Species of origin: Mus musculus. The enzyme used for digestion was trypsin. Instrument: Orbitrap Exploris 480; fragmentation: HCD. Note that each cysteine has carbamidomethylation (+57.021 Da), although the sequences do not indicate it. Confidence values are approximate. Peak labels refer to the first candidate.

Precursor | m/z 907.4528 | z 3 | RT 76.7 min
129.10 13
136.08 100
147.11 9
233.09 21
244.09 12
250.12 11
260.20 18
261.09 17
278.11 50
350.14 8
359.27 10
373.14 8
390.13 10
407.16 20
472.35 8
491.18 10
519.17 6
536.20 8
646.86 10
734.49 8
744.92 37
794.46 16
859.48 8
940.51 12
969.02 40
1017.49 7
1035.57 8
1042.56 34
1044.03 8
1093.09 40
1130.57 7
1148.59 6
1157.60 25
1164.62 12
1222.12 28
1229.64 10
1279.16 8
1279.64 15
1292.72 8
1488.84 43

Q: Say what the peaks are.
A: 147.11 = y1, 260.20 = y2, 359.27 = y3, 472.35 = y4, 734.49 = y6, 1035.57 = y9, 1164.62 = y10, 1292.72 = y11, 646.86 = y11^2, 1488.84 = y13, 744.92 = y13^2, 794.46 = y14^2, 940.51 = y16^2, 969.02 = y17^2, 1042.56 = y18^2, 1093.09 = y19^2, 1157.60 = y20^2, 1222.12 = y21^2, 278.11 = b2, 407.16 = b3, 536.20 = b4, 129.10 = y1-H2O, 1148.59 = y20-H2O^2, 261.09 = b2-NH3, 390.13 = b3-NH3, 519.17 = b4-NH3, 250.12 = a2, 244.09 = NE internal, 350.14 = GYE internal, 373.14 = NEE internal, 136.08 = Y immonium

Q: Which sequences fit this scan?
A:
- YNEETFGYEVPVKEEGDYVLVLK (99%)

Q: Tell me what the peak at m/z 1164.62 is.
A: m/z 1164.62 is labelled y10, which refers to the last 10 residues (EEGDYVLVLK), charge 1+.

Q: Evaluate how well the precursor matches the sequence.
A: A theoretical m/z of 907.4496 puts the error at +3.6 ppm.